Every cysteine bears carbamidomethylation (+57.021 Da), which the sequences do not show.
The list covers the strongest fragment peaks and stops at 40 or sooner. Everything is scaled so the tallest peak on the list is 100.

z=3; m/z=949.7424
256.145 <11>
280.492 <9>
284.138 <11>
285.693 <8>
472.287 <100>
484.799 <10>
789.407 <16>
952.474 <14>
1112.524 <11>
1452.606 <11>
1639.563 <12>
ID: ENFCRNPDSSTSGPWCYTTDPTVR
Match confidence: possible, 60%
Precursor neutral mass: 2846.205 Da
Fragment annotation:
ion	m/z
y4	472.287
y7	789.407
y8	952.474
int(PW)	284.138
y9	1112.524
int(PW-CO)	256.145
b13	1452.606

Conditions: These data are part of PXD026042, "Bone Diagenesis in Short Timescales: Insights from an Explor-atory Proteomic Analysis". Material from Rattus rattus was analysed. Enzymatic digestion was performed using trypsin. Data were collected on Q Exactive HF.